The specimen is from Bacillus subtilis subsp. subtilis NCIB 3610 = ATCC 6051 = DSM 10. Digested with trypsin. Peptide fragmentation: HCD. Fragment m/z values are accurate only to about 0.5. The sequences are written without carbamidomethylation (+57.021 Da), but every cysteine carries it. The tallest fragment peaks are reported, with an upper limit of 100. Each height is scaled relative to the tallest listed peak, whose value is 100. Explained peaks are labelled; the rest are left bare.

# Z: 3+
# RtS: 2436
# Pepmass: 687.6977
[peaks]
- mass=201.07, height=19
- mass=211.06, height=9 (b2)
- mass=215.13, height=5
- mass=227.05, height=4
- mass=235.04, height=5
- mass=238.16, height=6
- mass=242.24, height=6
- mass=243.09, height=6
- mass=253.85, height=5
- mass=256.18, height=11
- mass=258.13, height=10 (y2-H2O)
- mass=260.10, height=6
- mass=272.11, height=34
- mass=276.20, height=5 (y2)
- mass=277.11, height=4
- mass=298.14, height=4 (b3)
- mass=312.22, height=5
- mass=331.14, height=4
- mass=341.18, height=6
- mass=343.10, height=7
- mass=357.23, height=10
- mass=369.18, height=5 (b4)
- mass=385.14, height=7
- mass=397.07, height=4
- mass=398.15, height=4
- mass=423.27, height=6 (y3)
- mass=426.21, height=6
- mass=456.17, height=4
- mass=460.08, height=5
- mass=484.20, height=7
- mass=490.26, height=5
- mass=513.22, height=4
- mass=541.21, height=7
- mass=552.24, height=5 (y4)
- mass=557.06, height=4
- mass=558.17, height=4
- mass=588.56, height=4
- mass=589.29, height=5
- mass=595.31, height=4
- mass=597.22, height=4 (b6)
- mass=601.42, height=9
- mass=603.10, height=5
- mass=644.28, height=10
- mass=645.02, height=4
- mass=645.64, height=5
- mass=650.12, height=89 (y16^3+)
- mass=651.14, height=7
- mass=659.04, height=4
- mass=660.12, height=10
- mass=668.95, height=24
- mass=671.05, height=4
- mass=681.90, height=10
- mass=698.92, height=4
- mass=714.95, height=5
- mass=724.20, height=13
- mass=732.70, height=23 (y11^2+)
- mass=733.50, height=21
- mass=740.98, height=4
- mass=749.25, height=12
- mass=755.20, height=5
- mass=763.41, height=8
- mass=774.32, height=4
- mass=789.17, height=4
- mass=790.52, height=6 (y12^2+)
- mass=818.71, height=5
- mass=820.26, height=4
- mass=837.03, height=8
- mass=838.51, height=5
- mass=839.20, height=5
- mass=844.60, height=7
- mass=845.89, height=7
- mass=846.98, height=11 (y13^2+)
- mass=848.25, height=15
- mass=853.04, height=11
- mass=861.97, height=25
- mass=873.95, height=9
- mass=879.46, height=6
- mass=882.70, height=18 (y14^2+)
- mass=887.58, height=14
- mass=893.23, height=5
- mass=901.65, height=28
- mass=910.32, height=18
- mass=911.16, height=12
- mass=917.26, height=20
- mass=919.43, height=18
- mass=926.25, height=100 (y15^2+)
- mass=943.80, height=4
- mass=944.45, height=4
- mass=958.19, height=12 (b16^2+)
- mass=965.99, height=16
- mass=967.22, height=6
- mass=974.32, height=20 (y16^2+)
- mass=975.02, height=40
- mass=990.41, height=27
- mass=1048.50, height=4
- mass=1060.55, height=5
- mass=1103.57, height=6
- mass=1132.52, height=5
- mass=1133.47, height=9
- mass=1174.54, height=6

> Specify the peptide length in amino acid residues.
Residues: 17.

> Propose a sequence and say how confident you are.
  LPSALDNRPLRFEEFEK: 0.99

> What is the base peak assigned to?
m/z 926.25, ion y15^2+, the last 15 residues (SALDNRPLRFEEFEK), charge 2+.

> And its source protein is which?
UvrABC system protein B (uvrB, P37954), residues 368 to 384.